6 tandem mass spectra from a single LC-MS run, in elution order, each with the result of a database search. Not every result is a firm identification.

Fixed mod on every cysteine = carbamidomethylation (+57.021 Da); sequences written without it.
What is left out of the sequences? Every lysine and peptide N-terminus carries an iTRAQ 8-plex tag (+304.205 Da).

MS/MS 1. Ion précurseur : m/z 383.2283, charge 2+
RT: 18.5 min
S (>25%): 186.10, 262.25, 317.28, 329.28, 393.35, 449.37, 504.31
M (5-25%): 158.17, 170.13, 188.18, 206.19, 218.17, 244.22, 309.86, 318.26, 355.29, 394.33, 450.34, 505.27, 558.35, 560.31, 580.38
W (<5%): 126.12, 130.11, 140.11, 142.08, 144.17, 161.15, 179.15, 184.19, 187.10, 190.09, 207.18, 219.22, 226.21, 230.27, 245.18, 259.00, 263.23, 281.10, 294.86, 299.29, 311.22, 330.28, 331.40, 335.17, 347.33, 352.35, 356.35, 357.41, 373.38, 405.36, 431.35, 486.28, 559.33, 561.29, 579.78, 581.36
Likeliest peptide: unknown

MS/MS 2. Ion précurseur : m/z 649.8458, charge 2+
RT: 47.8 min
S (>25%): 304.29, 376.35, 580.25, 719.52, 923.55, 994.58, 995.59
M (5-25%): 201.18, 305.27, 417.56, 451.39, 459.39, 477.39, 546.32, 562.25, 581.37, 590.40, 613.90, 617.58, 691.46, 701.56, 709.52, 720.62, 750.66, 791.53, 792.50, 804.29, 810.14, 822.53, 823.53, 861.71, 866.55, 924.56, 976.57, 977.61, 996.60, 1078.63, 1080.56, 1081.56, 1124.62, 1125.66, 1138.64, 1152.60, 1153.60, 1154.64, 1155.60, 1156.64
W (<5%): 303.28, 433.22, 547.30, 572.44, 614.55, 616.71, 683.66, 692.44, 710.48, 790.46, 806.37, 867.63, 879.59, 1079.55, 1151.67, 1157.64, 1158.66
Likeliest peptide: ATLEFEER [98%]
Matched intensity: 42%
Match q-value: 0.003
Source protein: protein-serine/threonine phosphatase (Ssh2, A0ABK0L091)
Fragment annotation:
  304.29 y2
  433.22 y3
  580.25 y4
  709.52 y5
  822.53 y6
  923.55 y7
  376.35 b1
  477.39 b2
  590.40 b3
  719.52 b4
  866.55 b5
  1124.62 b7
  562.25 y4-H2O
  459.39 b2-H2O
  572.44 b3-H2O
  701.56 b4-H2O
  977.61 b6-H2O
  581.37 y4 iso1
  710.48 y5 iso1
  720.62 b4 iso1
  823.53 y6 iso1
  867.63 b5 iso1
  924.56 y7 iso1
  1125.66 b7 iso1

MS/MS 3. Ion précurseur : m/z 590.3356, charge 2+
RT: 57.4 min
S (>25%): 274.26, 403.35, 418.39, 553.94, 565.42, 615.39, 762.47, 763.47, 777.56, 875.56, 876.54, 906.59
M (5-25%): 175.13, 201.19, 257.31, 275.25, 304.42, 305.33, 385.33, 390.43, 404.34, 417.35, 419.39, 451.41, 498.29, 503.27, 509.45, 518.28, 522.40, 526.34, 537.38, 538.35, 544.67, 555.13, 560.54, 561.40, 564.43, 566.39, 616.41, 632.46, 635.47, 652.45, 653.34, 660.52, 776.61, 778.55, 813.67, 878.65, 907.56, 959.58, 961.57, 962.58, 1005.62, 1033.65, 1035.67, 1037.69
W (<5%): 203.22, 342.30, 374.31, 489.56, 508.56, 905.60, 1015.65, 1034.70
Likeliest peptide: LFPDEVR [95%]
Matched intensity: 60%
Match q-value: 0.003
Fragment annotation:
  175.13 y1
  274.26 y2
  403.35 y3
  518.28 y4
  615.39 y5
  762.47 y6
  418.39 b1
  565.42 b2
  777.56 b4
  906.59 b5
  1005.62 b6
  257.31 y2-NH3
  385.33 y3-H2O
  390.43 a1
  537.38 a2
  878.65 a5
  404.34 y3 iso1
  419.39 b1 iso1
  566.39 b2 iso1
  616.41 y5 iso1
  763.47 y6 iso1
  778.55 b4 iso1
  907.56 b5 iso1

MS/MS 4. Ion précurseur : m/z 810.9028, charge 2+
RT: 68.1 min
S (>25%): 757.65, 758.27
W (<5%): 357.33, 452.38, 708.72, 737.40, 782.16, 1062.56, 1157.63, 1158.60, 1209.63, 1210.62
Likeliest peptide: none found

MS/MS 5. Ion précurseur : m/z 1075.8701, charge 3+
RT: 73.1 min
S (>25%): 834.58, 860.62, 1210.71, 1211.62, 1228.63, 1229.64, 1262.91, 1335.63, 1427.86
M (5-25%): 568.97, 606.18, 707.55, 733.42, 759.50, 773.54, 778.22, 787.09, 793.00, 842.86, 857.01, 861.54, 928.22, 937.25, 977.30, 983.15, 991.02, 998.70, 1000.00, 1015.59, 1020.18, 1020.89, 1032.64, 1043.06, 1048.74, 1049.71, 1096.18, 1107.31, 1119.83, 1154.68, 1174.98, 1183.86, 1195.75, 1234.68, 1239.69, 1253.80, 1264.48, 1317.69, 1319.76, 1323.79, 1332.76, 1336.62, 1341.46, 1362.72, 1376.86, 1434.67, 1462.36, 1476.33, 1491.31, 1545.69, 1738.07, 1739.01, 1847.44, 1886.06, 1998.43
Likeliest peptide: NQGETPTSDTPGTFFLPASLSANNTPTR [90%]
Matched intensity: 49%
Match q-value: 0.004
Source protein: Cell division cycle 23 (Cdc23, A0A8I6AB31)
Fragment annotation:
  773.54 y7
  860.62 y8
  1228.63 y12
  733.42 b4
  834.58 b5
  1032.64 b7
  1119.83 b8
  1234.68 b9
  1335.63 b10
  1738.07 b14
  1183.86 b20^2
  1262.91 b22^2
  1319.76 b23^2
  1376.86 b24^2
  1210.71 y12-H2O
  1323.79 y13-H2O
  937.25 y18-H2O^2
  1015.59 b7-NH3
  1317.69 b10-H2O
  1174.98 b20-H2O^2
  1253.80 b22-H2O^2
  861.54 y8 iso1
  1229.64 y12 iso1
  1336.62 b10 iso1
  1739.01 b14 iso1

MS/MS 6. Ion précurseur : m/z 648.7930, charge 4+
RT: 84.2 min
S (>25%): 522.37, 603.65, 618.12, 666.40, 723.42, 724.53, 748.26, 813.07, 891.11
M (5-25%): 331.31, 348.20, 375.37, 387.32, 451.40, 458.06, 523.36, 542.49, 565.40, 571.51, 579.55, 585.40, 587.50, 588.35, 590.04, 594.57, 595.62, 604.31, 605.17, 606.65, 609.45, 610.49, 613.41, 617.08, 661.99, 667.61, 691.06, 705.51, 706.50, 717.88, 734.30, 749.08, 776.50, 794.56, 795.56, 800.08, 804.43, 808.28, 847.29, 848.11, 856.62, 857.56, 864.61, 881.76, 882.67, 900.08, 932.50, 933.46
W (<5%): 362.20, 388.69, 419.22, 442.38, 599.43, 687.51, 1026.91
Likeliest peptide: unidentified

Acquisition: Sample: Rattus rattus. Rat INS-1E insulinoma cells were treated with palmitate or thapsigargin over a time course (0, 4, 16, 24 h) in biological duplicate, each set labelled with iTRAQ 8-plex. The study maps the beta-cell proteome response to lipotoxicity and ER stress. Proteins digested, iTRAQ 8-plex labelled, pooled, fractionated by liquid chromatography (fractions each run separately), analysed by LC-MS/MS on LTQ Orbitrap Velos. Recorded for this sample: material: INS-1E insulinoma cells; strain: INS-1E. The protease used was trypsin. Measured on LTQ Orbitrap Velos (CID). MS2 resolution: low (0.5 m/z tolerance).